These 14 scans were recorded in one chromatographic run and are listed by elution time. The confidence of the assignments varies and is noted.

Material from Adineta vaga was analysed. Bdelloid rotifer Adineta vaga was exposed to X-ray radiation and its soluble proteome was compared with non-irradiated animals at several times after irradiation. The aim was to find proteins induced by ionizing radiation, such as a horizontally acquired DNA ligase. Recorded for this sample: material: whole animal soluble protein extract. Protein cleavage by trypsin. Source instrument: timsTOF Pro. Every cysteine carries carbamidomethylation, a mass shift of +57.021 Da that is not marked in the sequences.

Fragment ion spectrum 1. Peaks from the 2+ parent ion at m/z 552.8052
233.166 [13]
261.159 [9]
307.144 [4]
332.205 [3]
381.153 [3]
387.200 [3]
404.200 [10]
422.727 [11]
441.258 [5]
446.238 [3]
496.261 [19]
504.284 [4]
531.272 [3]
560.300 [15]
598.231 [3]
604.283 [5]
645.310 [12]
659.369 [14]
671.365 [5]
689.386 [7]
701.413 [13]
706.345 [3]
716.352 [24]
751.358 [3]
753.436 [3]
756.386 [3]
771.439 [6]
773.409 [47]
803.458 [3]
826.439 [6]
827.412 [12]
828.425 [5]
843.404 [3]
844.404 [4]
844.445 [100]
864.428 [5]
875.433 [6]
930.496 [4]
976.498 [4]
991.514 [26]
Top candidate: LFANVRPCK
Certainty: firm
Calculated mass: 1103.5910 Da
Specificity: one end was not made by the enzyme
Order taken from the database: C8-K9
Fragment ions:
233.166 [13] = a2
261.159 [9] = b2
307.144 [4] = y2
332.205 [3] = none
381.153 [3] = none
387.200 [3] = y6 2+
404.200 [10] = y3
422.727 [11] = y7 2+
441.258 [5] = internal ANVR
446.238 [3] = b4
496.261 [19] = y8 2+
504.284 [4] = none
531.272 [3] = none
560.300 [15] = y4
598.231 [3] = none
604.283 [5] = none
645.310 [12] = none
659.369 [14] = y5
671.365 [5] = none
689.386 [7] = none
701.413 [13] = b6
706.345 [3] = none
716.352 [24] = none
751.358 [3] = none
753.436 [3] = none
756.386 [3] = y6-NH3
771.439 [6] = none
773.409 [47] = y6
803.458 [3] = none
826.439 [6] = none
827.412 [12] = y7-NH3
828.425 [5] = none
843.404 [3] = none
844.404 [4] = none
844.445 [100] = y7
864.428 [5] = none
875.433 [6] = none
930.496 [4] = none
976.498 [4] = none
991.514 [26] = y8

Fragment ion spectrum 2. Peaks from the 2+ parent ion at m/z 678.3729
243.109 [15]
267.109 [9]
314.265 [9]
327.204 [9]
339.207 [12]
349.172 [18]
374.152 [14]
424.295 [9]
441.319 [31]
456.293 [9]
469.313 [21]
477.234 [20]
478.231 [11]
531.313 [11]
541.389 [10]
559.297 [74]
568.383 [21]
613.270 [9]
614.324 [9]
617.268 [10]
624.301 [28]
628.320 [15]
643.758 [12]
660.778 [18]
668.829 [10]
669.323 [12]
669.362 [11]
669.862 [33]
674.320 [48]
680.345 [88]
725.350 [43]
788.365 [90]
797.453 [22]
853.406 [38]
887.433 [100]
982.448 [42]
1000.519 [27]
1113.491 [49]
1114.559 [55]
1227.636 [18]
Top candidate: KINIVSDPNQ[Deamidated]AR
Certainty: tentative
Competing matches: KINIVSDPN[Deamidated]QAR [speculative]
The doubt is over which residue is modified.
Fragment ions, assuming the first:
243.109 [15] = none
267.109 [9] = none
314.265 [9] = none
327.204 [9] = internal NIV
339.207 [12] = b3-NH3
349.172 [18] = none
374.152 [14] = none
424.295 [9] = none
441.319 [31] = a4
456.293 [9] = none
469.313 [21] = b4
477.234 [20] = none
478.231 [11] = none
531.313 [11] = none
541.389 [10] = none
559.297 [74] = none
568.383 [21] = b5
613.270 [9] = none
614.324 [9] = y11 2+
617.268 [10] = none
624.301 [28] = none
628.320 [15] = none
643.758 [12] = none
660.778 [18] = none
668.829 [10] = none
669.323 [12] = none
669.362 [11] = prec-H2O 2+
669.862 [33] = prec-NH3 2+
674.320 [48] = none
680.345 [88] = none
725.350 [43] = none
788.365 [90] = y7
797.453 [22] = none
853.406 [38] = none
887.433 [100] = y8
982.448 [42] = none
1000.519 [27] = y9
1113.491 [49] = none
1114.559 [55] = y10
1227.636 [18] = y11

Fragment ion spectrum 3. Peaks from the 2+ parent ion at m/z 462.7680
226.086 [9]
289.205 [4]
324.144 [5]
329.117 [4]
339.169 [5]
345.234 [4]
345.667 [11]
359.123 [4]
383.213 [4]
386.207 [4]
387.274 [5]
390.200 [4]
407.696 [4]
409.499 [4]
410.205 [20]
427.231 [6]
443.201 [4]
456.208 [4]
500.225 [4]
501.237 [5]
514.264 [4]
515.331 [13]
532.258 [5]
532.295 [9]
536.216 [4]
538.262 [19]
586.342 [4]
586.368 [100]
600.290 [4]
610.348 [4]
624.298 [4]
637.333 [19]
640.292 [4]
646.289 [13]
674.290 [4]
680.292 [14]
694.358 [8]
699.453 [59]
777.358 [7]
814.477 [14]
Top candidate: QD[Dehydrated]IAQVIR
Certainty: fair
Fragment ions:
226.086 [9] = b2
289.205 [4] = none
324.144 [5] = none
329.117 [4] = none
339.169 [5] = b3
345.234 [4] = none
345.667 [11] = none
359.123 [4] = none
383.213 [4] = none
386.207 [4] = none
387.274 [5] = y3
390.200 [4] = none
407.696 [4] = none
409.499 [4] = none
410.205 [20] = b4
427.231 [6] = none
443.201 [4] = none
456.208 [4] = none
500.225 [4] = none
501.237 [5] = none
514.264 [4] = none
515.331 [13] = y4
532.258 [5] = none
532.295 [9] = none
536.216 [4] = none
538.262 [19] = b5
586.342 [4] = none
586.368 [100] = y5
600.290 [4] = none
610.348 [4] = none
624.298 [4] = none
637.333 [19] = b6
640.292 [4] = none
646.289 [13] = none
674.290 [4] = none
680.292 [14] = none
694.358 [8] = none
699.453 [59] = y6
777.358 [7] = none
814.477 [14] = none

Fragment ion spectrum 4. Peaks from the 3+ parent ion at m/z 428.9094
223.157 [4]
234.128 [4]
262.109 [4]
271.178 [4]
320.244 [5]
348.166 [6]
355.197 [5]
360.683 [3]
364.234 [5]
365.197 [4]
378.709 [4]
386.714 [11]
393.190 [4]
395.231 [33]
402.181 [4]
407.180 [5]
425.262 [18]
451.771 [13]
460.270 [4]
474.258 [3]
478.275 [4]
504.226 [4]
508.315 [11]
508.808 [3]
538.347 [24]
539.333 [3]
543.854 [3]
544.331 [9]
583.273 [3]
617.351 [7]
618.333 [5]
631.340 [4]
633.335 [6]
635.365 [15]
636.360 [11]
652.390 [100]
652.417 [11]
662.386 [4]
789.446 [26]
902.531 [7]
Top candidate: [Glu->pyro-Glu]-ESAILHNLHIR
Certainty: fair
Fragment ions:
223.157 [4] = none
234.128 [4] = none
262.109 [4] = none
271.178 [4] = y2-NH3
320.244 [5] = none
348.166 [6] = none
355.197 [5] = none
360.683 [3] = none
364.234 [5] = internal ILH
365.197 [4] = internal LHN
378.709 [4] = none
386.714 [11] = y6-NH3 2+
393.190 [4] = none
395.231 [33] = y6 2+
402.181 [4] = none
407.180 [5] = none
425.262 [18] = y3
451.771 [13] = y7 2+
460.270 [4] = none
474.258 [3] = none
478.275 [4] = internal ILHN
504.226 [4] = none
508.315 [11] = y8 2+
508.808 [3] = none
538.347 [24] = y4
539.333 [3] = none
543.854 [3] = none
544.331 [9] = none
583.273 [3] = none
617.351 [7] = none
618.333 [5] = none
631.340 [4] = none
633.335 [6] = b6
635.365 [15] = y5-NH3
636.360 [11] = none
652.390 [100] = y5
652.417 [11] = none
662.386 [4] = none
789.446 [26] = y6
902.531 [7] = y7

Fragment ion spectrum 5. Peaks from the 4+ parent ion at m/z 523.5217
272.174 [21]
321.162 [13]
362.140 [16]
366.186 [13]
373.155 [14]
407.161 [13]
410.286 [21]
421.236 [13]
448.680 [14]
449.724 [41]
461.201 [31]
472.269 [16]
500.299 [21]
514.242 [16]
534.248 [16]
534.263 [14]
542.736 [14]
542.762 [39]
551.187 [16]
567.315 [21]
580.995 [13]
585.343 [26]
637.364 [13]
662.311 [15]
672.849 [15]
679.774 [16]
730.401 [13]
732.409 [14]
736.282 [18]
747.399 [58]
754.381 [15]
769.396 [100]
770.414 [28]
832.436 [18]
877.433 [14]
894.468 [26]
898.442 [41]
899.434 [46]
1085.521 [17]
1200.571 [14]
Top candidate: KLVN[Deamidated]QYFLWEGEHNGKK
Certainty: tentative
Competing matches: KLVNQ[Deamidated]YFLWEGEHNGKK [speculative]
The doubt is over which residue is modified.
Fragment ions, assuming the first:
272.174 [21] = none
321.162 [13] = none
362.140 [16] = none
366.186 [13] = none
373.155 [14] = none
407.161 [13] = none
410.286 [21] = none
421.236 [13] = none
448.680 [14] = none
449.724 [41] = y8 2+
461.201 [31] = none
472.269 [16] = none
500.299 [21] = none
514.242 [16] = none
534.248 [16] = y9-NH3 2+
534.263 [14] = none
542.736 [14] = none
542.762 [39] = y9 2+
551.187 [16] = none
567.315 [21] = b5-NH3
580.995 [13] = none
585.343 [26] = none
637.364 [13] = none
662.311 [15] = none
672.849 [15] = y11 2+
679.774 [16] = none
730.401 [13] = none
732.409 [14] = none
736.282 [18] = none
747.399 [58] = b6
754.381 [15] = y12 2+
769.396 [100] = y7
770.414 [28] = none
832.436 [18] = none
877.433 [14] = b7-NH3
894.468 [26] = b7
898.442 [41] = y8
899.434 [46] = none
1085.521 [17] = none
1200.571 [14] = none

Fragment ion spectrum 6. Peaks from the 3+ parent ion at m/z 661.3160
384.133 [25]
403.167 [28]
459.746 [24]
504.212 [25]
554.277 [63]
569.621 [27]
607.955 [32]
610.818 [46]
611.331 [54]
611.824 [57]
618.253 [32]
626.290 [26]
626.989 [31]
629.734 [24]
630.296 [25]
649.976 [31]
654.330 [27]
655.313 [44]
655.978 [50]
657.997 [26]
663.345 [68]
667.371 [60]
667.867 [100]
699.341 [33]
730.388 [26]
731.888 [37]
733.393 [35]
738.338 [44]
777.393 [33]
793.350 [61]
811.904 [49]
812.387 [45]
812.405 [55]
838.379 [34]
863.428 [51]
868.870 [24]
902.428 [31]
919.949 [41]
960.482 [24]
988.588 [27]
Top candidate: unassigned

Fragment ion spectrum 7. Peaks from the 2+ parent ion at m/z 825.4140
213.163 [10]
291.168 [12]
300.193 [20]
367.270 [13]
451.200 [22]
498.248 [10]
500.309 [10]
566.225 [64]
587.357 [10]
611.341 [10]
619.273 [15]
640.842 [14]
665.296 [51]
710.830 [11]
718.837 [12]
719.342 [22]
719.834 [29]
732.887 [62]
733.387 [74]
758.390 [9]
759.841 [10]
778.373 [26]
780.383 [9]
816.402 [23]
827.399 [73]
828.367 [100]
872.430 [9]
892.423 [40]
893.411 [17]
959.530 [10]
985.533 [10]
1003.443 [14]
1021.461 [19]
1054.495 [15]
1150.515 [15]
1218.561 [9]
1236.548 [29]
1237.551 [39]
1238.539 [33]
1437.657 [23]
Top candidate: LVSLSEQ[Deamidated]NLVDCSGK
Certainty: fair
Competing matches: LVSLSEQN[Deamidated]LVDCSGK [speculative]
The doubt is over which residue is modified.
Fragment ions, assuming the first:
213.163 [10] = b2
291.168 [12] = y3
300.193 [20] = b3
367.270 [13] = none
451.200 [22] = y4
498.248 [10] = none
500.309 [10] = b5
566.225 [64] = y5
587.357 [10] = none
611.341 [10] = b6-H2O
619.273 [15] = y11 2+
640.842 [14] = none
665.296 [51] = y6
710.830 [11] = y13-NH3 2+
718.837 [12] = none
719.342 [22] = y13 2+
719.834 [29] = none
732.887 [62] = none
733.387 [74] = none
758.390 [9] = b7
759.841 [10] = none
778.373 [26] = y7
780.383 [9] = none
816.402 [23] = prec-H2O 2+
827.399 [73] = none
828.367 [100] = none
872.430 [9] = b8
892.423 [40] = y8
893.411 [17] = none
959.530 [10] = none
985.533 [10] = b9
1003.443 [14] = y9-H2O
1021.461 [19] = y9
1054.495 [15] = none
1150.515 [15] = y10
1218.561 [9] = none
1236.548 [29] = none
1237.551 [39] = y11
1238.539 [33] = none
1437.657 [23] = y13

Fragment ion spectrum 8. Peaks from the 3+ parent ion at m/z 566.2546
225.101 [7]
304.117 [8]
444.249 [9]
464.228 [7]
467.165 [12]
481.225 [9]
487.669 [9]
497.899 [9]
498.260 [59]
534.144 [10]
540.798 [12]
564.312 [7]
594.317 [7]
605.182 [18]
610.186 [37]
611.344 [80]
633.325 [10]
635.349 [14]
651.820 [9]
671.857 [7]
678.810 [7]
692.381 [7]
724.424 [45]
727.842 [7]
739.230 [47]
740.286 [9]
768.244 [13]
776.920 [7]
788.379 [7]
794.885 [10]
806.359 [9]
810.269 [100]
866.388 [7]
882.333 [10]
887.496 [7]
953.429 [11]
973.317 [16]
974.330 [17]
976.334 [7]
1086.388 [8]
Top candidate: GMNPDAEAYLIWHR + an aluminium ion in place of three protons (+23.958 Da) (site open)
Certainty: tentative
Fragment ions:
225.101 [7] = none
304.117 [8] = none
444.249 [9] = y6 2+
464.228 [7] = none
467.165 [12] = none
481.225 [9] = y3-NH3
487.669 [9] = none
497.899 [9] = none
498.260 [59] = y3
534.144 [10] = none
540.798 [12] = none
564.312 [7] = none
594.317 [7] = y4-NH3
605.182 [18] = none
610.186 [37] = b6
611.344 [80] = y4
633.325 [10] = none
635.349 [14] = none
651.820 [9] = none
671.857 [7] = none
678.810 [7] = none
692.381 [7] = none
724.424 [45] = y5
727.842 [7] = none
739.230 [47] = b7
740.286 [9] = none
768.244 [13] = none
776.920 [7] = none
788.379 [7] = none
794.885 [10] = none
806.359 [9] = none
810.269 [100] = b8
866.388 [7] = none
882.333 [10] = none
887.496 [7] = y6
953.429 [11] = none
973.317 [16] = b9
974.330 [17] = none
976.334 [7] = none
1086.388 [8] = none

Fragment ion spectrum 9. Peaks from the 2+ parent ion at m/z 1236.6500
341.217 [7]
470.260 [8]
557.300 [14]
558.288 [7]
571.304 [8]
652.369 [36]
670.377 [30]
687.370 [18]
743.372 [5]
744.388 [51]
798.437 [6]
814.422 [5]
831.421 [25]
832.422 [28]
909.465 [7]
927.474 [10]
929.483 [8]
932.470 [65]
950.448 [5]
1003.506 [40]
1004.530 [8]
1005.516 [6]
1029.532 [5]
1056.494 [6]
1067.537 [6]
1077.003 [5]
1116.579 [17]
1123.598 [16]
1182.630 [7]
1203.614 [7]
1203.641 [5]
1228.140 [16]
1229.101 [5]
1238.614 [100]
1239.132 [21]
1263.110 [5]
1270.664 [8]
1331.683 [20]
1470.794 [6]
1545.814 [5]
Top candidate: no reliable match

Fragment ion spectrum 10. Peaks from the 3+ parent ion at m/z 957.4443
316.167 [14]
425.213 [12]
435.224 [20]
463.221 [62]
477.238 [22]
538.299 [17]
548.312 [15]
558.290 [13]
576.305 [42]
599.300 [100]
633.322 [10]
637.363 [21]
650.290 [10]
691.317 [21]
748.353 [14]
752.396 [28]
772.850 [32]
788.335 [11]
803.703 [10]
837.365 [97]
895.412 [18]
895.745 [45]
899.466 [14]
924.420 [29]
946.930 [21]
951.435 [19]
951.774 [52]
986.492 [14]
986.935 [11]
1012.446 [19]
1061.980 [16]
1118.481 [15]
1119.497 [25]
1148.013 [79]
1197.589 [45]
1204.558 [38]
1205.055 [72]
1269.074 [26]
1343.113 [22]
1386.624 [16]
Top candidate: VSFEIGDIMHHEFEPNSFDVIYSR picked at isotope +2
Certainty: good
Calculated mass: 2867.3225 Da
Order taken from the database: V1-E4, I8-E14, P15-N16, Y22-R24
Fragment ions:
316.167 [14] = b3-H2O
425.213 [12] = y3
435.224 [20] = a4
463.221 [62] = b4
477.238 [22] = internal SFEI
538.299 [17] = y4
548.312 [15] = a5
558.290 [13] = b5-H2O
576.305 [42] = b5
599.300 [100] = y10 2+
633.322 [10] = b6
637.363 [21] = y5
650.290 [10] = none
691.317 [21] = none
748.353 [14] = b7
752.396 [28] = y6
772.850 [32] = none
788.335 [11] = none
803.703 [10] = none
837.365 [97] = none
895.412 [18] = none
895.745 [45] = none
899.466 [14] = y7
924.420 [29] = none
946.930 [21] = none
951.435 [19] = none
951.774 [52] = none
986.492 [14] = y8
986.935 [11] = none
1012.446 [19] = none
1061.980 [16] = none
1118.481 [15] = none
1119.497 [25] = none
1148.013 [79] = none
1197.589 [45] = y10
1204.558 [38] = none
1205.055 [72] = none
1269.074 [26] = none
1343.113 [22] = none
1386.624 [16] = none

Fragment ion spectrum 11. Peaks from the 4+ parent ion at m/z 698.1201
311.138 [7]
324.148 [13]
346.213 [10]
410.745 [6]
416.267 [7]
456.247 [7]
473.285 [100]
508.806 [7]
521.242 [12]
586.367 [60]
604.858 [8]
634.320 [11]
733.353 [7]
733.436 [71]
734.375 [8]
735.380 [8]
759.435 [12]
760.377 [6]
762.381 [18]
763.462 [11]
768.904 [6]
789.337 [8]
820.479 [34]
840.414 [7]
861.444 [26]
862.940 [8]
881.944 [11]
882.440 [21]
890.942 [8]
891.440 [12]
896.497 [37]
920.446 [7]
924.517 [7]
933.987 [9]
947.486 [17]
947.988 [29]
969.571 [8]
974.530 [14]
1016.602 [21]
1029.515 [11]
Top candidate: NKYDLQVLTDKYPDTLFFLGVAAR picked at isotope +2
Certainty: good
Calculated mass: 2786.4643 Da
Order taken from the database: N1-D4, T9-K11, Y12-F17, V21-R24
Fragment ions:
311.138 [7] = none
324.148 [13] = none
346.213 [10] = none
410.745 [6] = none
416.267 [7] = y4
456.247 [7] = internal DLQV
473.285 [100] = y5
508.806 [7] = none
521.242 [12] = b4
586.367 [60] = y6
604.858 [8] = none
634.320 [11] = b5
733.353 [7] = none
733.436 [71] = y7
734.375 [8] = none
735.380 [8] = y13 2+
759.435 [12] = none
760.377 [6] = none
762.381 [18] = b6
763.462 [11] = none
768.904 [6] = none
789.337 [8] = none
820.479 [34] = none
840.414 [7] = none
861.444 [26] = b7
862.940 [8] = none
881.944 [11] = none
882.440 [21] = none
890.942 [8] = none
891.440 [12] = none
896.497 [37] = none
920.446 [7] = none
924.517 [7] = none
933.987 [9] = none
947.486 [17] = none
947.988 [29] = none
969.571 [8] = none
974.530 [14] = b8
1016.602 [21] = none
1029.515 [11] = none

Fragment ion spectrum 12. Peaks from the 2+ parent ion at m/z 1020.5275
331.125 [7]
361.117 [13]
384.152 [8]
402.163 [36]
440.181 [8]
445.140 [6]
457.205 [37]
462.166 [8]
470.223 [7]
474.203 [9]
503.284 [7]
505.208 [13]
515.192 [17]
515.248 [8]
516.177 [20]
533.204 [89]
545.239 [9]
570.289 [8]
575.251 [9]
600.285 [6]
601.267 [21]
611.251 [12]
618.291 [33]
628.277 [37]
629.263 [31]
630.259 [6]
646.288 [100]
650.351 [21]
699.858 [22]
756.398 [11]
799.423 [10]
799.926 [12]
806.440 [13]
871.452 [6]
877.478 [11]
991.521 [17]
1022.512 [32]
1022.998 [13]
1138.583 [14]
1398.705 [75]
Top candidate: VEVDPFIAFQQSLQYQK
Certainty: tentative
Fragment ions:
331.125 [7] = none
361.117 [13] = none
384.152 [8] = none
402.163 [36] = none
440.181 [8] = none
445.140 [6] = none
457.205 [37] = none
462.166 [8] = none
470.223 [7] = none
474.203 [9] = none
503.284 [7] = none
505.208 [13] = none
515.192 [17] = none
515.248 [8] = none
516.177 [20] = none
533.204 [89] = none
545.239 [9] = none
570.289 [8] = none
575.251 [9] = none
600.285 [6] = none
601.267 [21] = none
611.251 [12] = none
618.291 [33] = none
628.277 [37] = none
629.263 [31] = none
630.259 [6] = none
646.288 [100] = none
650.351 [21] = none
699.858 [22] = none
756.398 [11] = none
799.423 [10] = y13 2+
799.926 [12] = y13 2+ isotope
806.440 [13] = none
871.452 [6] = b8
877.478 [11] = none
991.521 [17] = none
1022.512 [32] = y8
1022.998 [13] = none
1138.583 [14] = none
1398.705 [75] = none

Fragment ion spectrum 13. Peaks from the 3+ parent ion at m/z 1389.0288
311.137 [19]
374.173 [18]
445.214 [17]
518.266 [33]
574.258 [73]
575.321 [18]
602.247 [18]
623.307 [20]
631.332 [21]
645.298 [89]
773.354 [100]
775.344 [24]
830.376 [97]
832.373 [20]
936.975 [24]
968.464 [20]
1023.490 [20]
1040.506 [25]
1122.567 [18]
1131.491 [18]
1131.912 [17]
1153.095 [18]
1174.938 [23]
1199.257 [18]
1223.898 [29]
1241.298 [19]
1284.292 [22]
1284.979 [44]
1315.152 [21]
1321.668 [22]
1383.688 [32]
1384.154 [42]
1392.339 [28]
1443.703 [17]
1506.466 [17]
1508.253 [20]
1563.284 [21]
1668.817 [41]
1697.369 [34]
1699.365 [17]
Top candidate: AMLEEAQGPINFTMLLTLFGDRLN[Deamidated]GTDEENVILNAWK
Certainty: tentative
Competing matches: AMLEEAQGPINFTMLLTLFGDRLNGTDEEN[Deamidated]VILNAWK [speculative]
The doubt is over which residue is modified.
Fragment ions, assuming the first:
311.137 [19] = none
374.173 [18] = internal MLE
445.214 [17] = b4
518.266 [33] = y4
574.258 [73] = b5
575.321 [18] = none
602.247 [18] = none
623.307 [20] = none
631.332 [21] = none
645.298 [89] = b6
773.354 [100] = b7
775.344 [24] = none
830.376 [97] = b8
832.373 [20] = none
936.975 [24] = y16 2+
968.464 [20] = none
1023.490 [20] = b10-NH3
1040.506 [25] = b10
1122.567 [18] = none
1131.491 [18] = none
1131.912 [17] = none
1153.095 [18] = y20 2+
1174.938 [23] = none
1199.257 [18] = none
1223.898 [29] = none
1241.298 [19] = none
1284.292 [22] = none
1284.979 [44] = none
1315.152 [21] = none
1321.668 [22] = y35 3+
1383.688 [32] = none
1384.154 [42] = none
1392.339 [28] = none
1443.703 [17] = none
1506.466 [17] = none
1508.253 [20] = none
1563.284 [21] = y27 2+
1668.817 [41] = none
1697.369 [34] = none
1699.365 [17] = none

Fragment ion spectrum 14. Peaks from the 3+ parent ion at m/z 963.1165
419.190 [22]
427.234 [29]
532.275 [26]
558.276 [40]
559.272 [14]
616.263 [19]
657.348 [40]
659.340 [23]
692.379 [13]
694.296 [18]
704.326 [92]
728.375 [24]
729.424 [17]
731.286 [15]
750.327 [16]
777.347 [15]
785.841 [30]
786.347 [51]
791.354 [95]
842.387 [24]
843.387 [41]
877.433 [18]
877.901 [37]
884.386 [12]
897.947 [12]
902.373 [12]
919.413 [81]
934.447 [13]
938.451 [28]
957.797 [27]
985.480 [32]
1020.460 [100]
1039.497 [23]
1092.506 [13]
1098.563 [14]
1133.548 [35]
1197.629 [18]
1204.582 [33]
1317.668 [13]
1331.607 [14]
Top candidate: DNN[Deamidated]GTIDFTEFMLAIALTQSGDLDER
Certainty: fair
Competing matches: DN[Deamidated]NGTIDFTEFMLAIALTQSGDLDER [speculative]
The doubt is over which residue is modified.
Fragment ions, assuming the first:
419.190 [22] = y3
427.234 [29] = none
532.275 [26] = y4
558.276 [40] = y10-H2O 2+
559.272 [14] = none
616.263 [19] = b6
657.348 [40] = none
659.340 [23] = y12 2+
692.379 [13] = none
694.296 [18] = none
704.326 [92] = y6
728.375 [24] = none
729.424 [17] = none
731.286 [15] = b7
750.327 [16] = none
777.347 [15] = none
785.841 [30] = none
786.347 [51] = none
791.354 [95] = y7
842.387 [24] = none
843.387 [41] = none
877.433 [18] = none
877.901 [37] = none
884.386 [12] = none
897.947 [12] = none
902.373 [12] = none
919.413 [81] = y8
934.447 [13] = none
938.451 [28] = none
957.797 [27] = none
985.480 [32] = none
1020.460 [100] = y9
1039.497 [23] = none
1092.506 [13] = none
1098.563 [14] = none
1133.548 [35] = y10
1197.629 [18] = none
1204.582 [33] = y11
1317.668 [13] = y12
1331.607 [14] = none